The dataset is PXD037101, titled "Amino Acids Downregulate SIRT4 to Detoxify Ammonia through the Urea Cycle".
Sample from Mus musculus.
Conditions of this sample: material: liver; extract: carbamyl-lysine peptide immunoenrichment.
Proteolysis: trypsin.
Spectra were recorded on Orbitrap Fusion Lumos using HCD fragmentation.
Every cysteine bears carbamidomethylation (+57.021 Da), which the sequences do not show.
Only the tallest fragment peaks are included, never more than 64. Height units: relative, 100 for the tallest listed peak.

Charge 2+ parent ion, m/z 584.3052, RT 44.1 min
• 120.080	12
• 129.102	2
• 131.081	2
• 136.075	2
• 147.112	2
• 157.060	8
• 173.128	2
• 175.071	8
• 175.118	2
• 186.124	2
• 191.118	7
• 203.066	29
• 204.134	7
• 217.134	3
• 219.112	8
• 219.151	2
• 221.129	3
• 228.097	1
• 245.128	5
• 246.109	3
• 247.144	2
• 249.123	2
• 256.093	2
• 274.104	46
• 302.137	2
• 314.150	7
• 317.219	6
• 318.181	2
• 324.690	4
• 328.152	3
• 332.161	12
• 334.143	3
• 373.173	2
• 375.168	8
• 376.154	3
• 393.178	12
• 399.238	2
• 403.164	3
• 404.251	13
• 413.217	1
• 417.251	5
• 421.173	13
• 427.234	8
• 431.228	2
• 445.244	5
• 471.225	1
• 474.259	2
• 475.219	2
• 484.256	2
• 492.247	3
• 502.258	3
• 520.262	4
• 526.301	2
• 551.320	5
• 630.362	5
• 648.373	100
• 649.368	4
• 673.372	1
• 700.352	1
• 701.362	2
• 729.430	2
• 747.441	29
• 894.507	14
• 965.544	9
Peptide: SDAFVPFSIGK - almost certain, 99%
Modifications: none; Formula: C55H82N12O16; Error: -1.1 ppm; Backbone bonds with an ion: 9 of 10; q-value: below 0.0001; Protein's organism: Mus musculus; Neutral mass: 1166.596 Da
Assigned peaks: 120.08 immonium F; 129.10 y1-18; 147.11 y1; 175.07 a2; 186.12 y2-18; 191.12 AF-28 internal; 203.07 b2; 204.13 y2; 217.13 PF-28 internal; 219.11 AF internal; 219.15 FV-28 internal; 245.13 PF internal; 246.11 a3; 247.14 FV internal; 256.09 b3-18; 274.10 b3; 314.15 PFS-18 internal; 317.22 y3; 318.18 AFV internal; 324.69 y6^2+; 332.16 PFS internal; 334.14 DAF internal; 393.18 a4; 403.16 b4-18; 404.25 y4; 421.17 b4; 431.23 VPFS internal; 445.24 PFSI internal; 551.32 y5; 630.36 y6-18; 648.37 y6; 729.43 y7-18; 747.44 y7; 894.51 y8; 965.54 y9